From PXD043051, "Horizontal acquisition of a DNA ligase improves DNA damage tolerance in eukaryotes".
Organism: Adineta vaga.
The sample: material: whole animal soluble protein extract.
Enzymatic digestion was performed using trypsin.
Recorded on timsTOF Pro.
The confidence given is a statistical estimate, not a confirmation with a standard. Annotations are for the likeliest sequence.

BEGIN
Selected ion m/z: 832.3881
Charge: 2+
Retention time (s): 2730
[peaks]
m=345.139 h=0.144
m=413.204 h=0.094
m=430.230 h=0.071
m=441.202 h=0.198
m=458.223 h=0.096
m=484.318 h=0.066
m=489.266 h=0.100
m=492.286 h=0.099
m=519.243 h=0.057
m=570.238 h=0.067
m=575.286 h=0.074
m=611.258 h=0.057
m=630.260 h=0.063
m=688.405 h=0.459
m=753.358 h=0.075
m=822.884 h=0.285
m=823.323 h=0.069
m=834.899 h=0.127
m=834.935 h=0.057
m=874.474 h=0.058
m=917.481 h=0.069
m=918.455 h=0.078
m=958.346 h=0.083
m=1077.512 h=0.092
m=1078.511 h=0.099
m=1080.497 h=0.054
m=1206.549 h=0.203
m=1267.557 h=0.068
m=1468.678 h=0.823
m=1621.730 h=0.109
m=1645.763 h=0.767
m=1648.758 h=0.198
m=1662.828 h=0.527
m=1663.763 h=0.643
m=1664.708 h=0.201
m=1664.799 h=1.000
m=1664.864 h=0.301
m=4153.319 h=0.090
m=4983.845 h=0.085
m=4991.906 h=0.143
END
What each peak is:
- y4, 492.29
- y6, 688.41
- y8, 917.48
- y9, 1077.51
- y10, 1206.55
- b3, 345.14
- b4, 458.22
- b4-NH3, 441.20
- b5-NH3, 570.24
- b8-H2O, 958.35
- b11-H2O, 1267.56
- a4, 430.23
- parent, 1663.76
- y9 iso1, 1078.51
Ranked matches:
  QTDIEC[Carbamidomethyl]NDPVLMTK | fairly high, 90%
Molecular formula: C68H114N18O26S2
Monoisotopic mass: 1662.7593 Da
Precursor error: +1.4 ppm
Intensity explained: 30%
Bonds covered: 6 of 13